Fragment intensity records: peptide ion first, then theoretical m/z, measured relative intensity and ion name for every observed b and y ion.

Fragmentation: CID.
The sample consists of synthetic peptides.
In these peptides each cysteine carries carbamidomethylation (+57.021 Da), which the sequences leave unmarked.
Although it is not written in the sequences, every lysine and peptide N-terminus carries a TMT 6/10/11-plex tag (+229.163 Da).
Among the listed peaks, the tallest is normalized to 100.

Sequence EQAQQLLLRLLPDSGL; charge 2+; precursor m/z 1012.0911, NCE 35
359.213,2 = b1
487.271,3 = b2
488.235,9 = y5
558.308,3 = b3
601.319,1 = y6
655.393,14 = b9^2+
686.367,4 = b4
711.935,17 = b10^2+
733.440,2 = y13^2+
768.477,27 = b11^2+
768.959,15 = y14^2+
814.426,7 = b5
817.004,3 = b12^2+
870.504,5 = y8
874.517,100 = b13^2+
918.033,4 = b14^2+
927.510,7 = b6
946.544,8 = b15^2+
983.588,8 = y9
1040.594,6 = b7
1096.672,4 = y10
1153.678,4 = b8
1209.757,3 = y11
1309.779,2 = b9
1337.815,2 = y12
1422.863,3 = b10
1465.874,2 = y13
1535.947,15 = b11
1536.911,12 = y14
1664.969,2 = y15

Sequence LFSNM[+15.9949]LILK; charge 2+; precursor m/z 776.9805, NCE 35
343.254,53 = b1
376.276,80 = y1
488.807,3 = y6^2+
489.360,100 = y2
490.323,56 = b2
577.355,19 = b3
602.444,37 = y3
605.857,1 = y8^2+
691.398,23 = b4
715.528,25 = y4
838.433,14 = b5
862.563,12 = y5
951.517,24 = b6
976.606,13 = y6
1063.638,22 = y7
1064.601,60 = b7
1177.685,35 = b8
1210.707,43 = y8

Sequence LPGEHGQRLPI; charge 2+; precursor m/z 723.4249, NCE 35
229.155,3 = y2
313.703,1 = y5^2+
342.239,2 = y3
343.254,45 = b1
382.219,1 = b5^2+
410.743,2 = y7^2+
474.759,3 = b7^2+
497.328,2 = b3
498.340,2 = y4
552.809,57 = b8^2+
609.351,31 = b9^2+
626.398,24 = y5
657.878,10 = b10^2+
683.420,11 = y6
763.430,6 = b5
820.451,29 = b6
948.510,3 = b7
949.521,3 = y8
1006.543,3 = y9
1103.596,100 = y10
1104.611,83 = b8
1217.695,6 = b9

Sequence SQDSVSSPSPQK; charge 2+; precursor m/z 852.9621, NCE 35
317.202,6 = b1
376.276,22 = y1
445.261,9 = b2
504.334,3 = y2
560.288,100 = b3
601.387,64 = y3
630.835,1 = y10^2+
647.320,26 = b4
688.419,10 = y4
746.388,33 = b5
785.472,74 = y5
833.420,23 = b6
872.504,25 = y6
920.452,32 = b7
959.536,47 = y7
1017.505,1 = b8
1058.604,11 = y8
1104.537,26 = b9
1145.636,72 = y9
1260.663,7 = y10
1329.648,11 = b11
1388.722,3 = y11